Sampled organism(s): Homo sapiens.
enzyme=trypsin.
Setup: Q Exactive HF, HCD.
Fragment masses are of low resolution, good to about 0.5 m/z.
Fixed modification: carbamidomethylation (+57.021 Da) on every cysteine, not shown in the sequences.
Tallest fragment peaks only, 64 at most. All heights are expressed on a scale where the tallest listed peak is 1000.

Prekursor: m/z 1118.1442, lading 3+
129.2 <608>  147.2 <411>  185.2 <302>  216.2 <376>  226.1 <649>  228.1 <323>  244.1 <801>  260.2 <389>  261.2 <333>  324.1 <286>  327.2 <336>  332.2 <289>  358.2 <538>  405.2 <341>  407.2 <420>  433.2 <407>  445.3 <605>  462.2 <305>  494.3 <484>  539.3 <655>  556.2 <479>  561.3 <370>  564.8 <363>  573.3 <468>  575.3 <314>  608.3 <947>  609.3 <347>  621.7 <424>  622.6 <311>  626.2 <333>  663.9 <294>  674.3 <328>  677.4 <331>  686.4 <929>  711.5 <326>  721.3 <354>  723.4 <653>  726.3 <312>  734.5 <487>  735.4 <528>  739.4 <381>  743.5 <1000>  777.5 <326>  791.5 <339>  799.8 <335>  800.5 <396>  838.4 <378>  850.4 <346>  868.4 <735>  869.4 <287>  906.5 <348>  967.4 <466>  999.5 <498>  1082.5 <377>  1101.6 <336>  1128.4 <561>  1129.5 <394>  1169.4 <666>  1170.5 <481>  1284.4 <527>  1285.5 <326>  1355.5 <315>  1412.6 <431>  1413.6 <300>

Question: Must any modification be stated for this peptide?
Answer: No, none to report.

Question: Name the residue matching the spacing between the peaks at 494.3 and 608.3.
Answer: Here the gap is 114.0, a match for asparagine (N) with its residue mass of 114.0.

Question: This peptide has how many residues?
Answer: Peptide length = 30 residues.

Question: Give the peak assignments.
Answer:
y1 147.2
y2 260.2
y3 407.2
y4 494.3
y5 608.3
y6 723.4
y7 838.4
y8 967.4
y9 1082.5
y10 1169.4
y11 1284.4
y12 1355.5
y13 1412.6
b2 216.2
b5 539.3
b6 626.2
b7 739.4
b8 868.4
b10 1128.4
b10(2+) 564.8
b11(2+) 621.7
b12(2+) 686.4
b13(2+) 743.5
b3-H2O 327.2
b8-H2O 850.4
b18(2+) or b9 999.5
y5 iso1 609.3
b8 iso1 869.4
b10 iso1 1129.5
y10 iso1 1170.5
y11 iso1 1285.5
y13 iso1 1413.6

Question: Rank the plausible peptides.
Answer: SKEGHSLEMENENLVENGADSDEDDNSFLK (confidence 99%)

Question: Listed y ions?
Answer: y1, y2, y3, y4, y5, y6, y7, y8, y9, y10, y11, y12 and y13.

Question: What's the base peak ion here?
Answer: The m/z 743.5 peak is b13(2+), meaning the first 13 residues (SKEGHSLEMENEN), charge 2+.

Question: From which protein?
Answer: LIM domain and actin-binding protein 1 (LIMA1, Q9UHB6), residues 666 to 695.

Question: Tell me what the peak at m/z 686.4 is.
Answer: m/z 686.4 is assigned as b12(2+), that is, the first 12 residues (SKEGHSLEMENE), charge 2+.